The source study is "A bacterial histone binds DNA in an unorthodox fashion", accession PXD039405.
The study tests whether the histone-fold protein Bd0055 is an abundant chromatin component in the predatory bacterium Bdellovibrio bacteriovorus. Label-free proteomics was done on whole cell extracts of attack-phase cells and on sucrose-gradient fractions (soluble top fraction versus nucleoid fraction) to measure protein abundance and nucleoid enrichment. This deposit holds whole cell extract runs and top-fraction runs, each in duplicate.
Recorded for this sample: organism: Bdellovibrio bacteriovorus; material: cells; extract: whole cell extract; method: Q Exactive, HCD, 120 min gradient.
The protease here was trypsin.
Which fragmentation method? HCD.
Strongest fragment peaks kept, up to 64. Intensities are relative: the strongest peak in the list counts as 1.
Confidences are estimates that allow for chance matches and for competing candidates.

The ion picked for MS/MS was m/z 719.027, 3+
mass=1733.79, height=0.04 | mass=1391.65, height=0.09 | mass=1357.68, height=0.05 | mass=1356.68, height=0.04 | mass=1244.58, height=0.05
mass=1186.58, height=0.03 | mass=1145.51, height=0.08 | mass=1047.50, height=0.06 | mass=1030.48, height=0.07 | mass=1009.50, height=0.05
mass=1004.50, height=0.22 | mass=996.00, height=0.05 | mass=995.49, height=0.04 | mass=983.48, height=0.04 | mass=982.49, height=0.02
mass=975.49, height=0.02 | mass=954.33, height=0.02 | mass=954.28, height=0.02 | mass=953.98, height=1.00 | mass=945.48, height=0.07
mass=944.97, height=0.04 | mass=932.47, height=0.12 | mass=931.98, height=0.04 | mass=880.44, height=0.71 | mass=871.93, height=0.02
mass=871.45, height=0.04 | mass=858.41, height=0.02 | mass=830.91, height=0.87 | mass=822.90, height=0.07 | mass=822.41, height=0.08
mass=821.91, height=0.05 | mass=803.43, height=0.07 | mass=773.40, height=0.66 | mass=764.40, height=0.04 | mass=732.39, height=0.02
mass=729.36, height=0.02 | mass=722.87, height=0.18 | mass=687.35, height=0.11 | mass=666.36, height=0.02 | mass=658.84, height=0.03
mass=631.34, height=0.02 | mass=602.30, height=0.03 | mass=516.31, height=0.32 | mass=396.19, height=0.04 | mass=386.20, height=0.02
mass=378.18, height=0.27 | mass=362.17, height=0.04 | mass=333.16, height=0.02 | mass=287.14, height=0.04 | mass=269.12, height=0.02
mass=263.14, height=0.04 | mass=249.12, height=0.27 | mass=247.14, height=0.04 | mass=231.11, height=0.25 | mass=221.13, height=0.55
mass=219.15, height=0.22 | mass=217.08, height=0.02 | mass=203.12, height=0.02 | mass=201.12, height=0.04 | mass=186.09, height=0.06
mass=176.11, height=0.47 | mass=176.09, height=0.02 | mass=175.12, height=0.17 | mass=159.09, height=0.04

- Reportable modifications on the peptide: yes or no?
  No, there is none to report.

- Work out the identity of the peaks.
  y1 175.12
y4 516.31
y5 631.34
y6 732.39
y7 803.43
y8 932.47
y9 1047.50
y10²⁺ 602.30
y11²⁺ 658.84
y12²⁺ 687.35
y13²⁺ 722.87
y14²⁺ 773.40
y15²⁺ 830.91
y16²⁺ 880.44
y17²⁺ 953.98
y18²⁺ 1004.50
b2 249.12
b3 396.19
y2-NH3 287.14
y3-NH3 386.20
y10-NH3 1186.58
y12-NH3 1356.68
y14-H2O²⁺ 764.40
y15-H2O²⁺ 821.91
y16-H2O²⁺ 871.45
y16-NH3²⁺ 871.93
y17-H2O²⁺ 944.97
y18-H2O²⁺ 995.49
y18-NH3²⁺ 996.00
b2-H2O 231.11
b3-H2O 378.18
a2 221.13
int(DT) 217.08
int(FV-CO) 219.15
int(FV) 247.14
int(FVD) 362.17
y15-H2O²⁺ iso1 822.41
y12-NH3 iso1 1357.68

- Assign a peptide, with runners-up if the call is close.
  FTFVDTAGLRDEATDLVER, near certain

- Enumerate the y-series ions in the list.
  y1, y4, y5, y6, y7, y8, y9, y10, y11, y12, y13, y14, y15, y16, y17 and y18.

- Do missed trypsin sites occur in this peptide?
  1, after R10.

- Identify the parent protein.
  tRNA modification GTPase MnmE (mnmE, Q6MGL5, Bdellovibrio bacteriovorus), residues 276 to 294.

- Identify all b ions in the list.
  b2 and b3.